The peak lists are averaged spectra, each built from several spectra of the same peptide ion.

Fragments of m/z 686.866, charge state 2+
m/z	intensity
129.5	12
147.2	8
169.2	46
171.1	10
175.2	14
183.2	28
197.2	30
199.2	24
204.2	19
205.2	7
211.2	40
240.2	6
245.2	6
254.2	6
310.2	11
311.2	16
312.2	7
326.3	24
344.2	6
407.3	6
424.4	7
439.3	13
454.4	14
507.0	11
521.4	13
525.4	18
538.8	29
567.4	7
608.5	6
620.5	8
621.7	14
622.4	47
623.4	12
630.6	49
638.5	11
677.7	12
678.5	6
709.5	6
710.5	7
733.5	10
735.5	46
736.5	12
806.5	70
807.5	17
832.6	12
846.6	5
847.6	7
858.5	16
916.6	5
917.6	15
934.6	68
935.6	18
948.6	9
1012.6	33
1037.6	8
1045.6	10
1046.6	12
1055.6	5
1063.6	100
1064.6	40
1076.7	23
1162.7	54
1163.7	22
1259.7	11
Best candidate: LPVEQAITNTMR
How sure: 99%
PTMs: none | Formula: C58H101N17O19S | Theoretical neutral mass: 1371.7180 Da | Share of listed intensity explained: 63% | Residues whose order the peaks leave open: T10-M11
Annotated peaks:
175.2 y1 +R
407.3 y3 +TM
521.4 y4 +N
622.4 y5 +T
735.5 y6 +I
806.5 y7 +A
934.6 y8 +Q
1063.6 y9 +E
1162.7 y10 +V
1259.7 y11 +P
630.6 y11^2
211.2 b2 +LP
310.2 b3 +V
439.3 b4 +E
567.4 b5 +Q
638.5 b6 +A
916.6 y8-H2O
917.6 y8-NH3
1045.6 y9-H2O
1046.6 y9-NH3
620.5 b6-H2O
733.5 b7-H2O
948.6 b9-H2O
183.2 a2
623.4 y5 M+1
736.5 y6 M+1
807.5 y7 M+1
935.6 y8 M+1
1064.6 y9 M+1
1163.7 y10 M+1

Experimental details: The sample under study is from Zea mays. Fragmentation: HCD. Expect fragment mass errors of up to 0.5 m/z.